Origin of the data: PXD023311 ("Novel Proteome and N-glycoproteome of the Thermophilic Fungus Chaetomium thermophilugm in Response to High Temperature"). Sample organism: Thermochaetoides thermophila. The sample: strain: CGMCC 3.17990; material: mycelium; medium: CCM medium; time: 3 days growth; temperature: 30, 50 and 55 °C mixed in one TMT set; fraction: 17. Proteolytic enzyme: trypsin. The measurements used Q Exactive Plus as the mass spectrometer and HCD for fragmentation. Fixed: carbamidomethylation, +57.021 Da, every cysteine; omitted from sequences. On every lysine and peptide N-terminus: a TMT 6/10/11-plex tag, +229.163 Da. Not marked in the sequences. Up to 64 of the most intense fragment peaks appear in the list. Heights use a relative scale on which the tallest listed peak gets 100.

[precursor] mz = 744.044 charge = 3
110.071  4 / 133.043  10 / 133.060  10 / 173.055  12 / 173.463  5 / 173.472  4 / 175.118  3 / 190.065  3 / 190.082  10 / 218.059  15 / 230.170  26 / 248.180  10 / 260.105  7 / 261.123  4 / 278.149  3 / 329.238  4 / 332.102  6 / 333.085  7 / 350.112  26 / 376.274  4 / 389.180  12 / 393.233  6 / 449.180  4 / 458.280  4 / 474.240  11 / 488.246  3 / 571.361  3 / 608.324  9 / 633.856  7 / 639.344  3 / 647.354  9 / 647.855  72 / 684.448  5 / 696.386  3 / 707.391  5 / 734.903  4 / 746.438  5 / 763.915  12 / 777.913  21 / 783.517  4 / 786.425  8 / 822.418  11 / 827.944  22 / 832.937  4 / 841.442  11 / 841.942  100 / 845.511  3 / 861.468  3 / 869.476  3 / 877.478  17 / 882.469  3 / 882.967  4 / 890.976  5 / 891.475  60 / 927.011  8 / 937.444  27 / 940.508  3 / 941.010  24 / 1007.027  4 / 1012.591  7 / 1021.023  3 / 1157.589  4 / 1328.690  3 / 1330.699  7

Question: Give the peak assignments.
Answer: 133.060 = y1 +N; 190.082 = y2 +G; 350.112 = y3 +C; 449.180 = y4 +V; 393.233 = b1 +Y; 608.324 = b3 +TN; 707.391 = b4 +V; 822.418 = b5 +D; 937.444 = b6 +D; 647.855 = b7²⁺ +K; 696.386 = b8²⁺ +P; 777.913 = b9²⁺ +Y; 841.942 = b10²⁺ +Q; 891.475 = b11²⁺ +V; 941.010 = b12²⁺ +V; 1021.023 = b13²⁺ +C; 173.055 = y2-NH3; 332.102 = y3-H2O; 333.085 = y3-NH3; 639.344 = b7-NH3²⁺; 832.937 = b10-H2O²⁺; 882.469 = b11-H2O²⁺; 882.967 = b11-NH3²⁺; 190.065 = int(CG-CO); 218.059 = int(CG); 260.105 = int(VC); 261.123 = int(PY); 389.180 = int(PYQ); 488.246 = int(PYQV); 746.438 = int(KPYQ); 133.043 = imm(C(cam)); 230.170 = cleaved tag

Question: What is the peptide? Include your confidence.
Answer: YTNVDDKPYQVVCGN (confident, 99%)

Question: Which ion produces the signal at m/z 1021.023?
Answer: That's b13²⁺ at m/z 1021.023, in other words the first 13 residues (YTNVDDKPYQVVC), charge 2+.

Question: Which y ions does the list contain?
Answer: y1, y2, y3 and y4.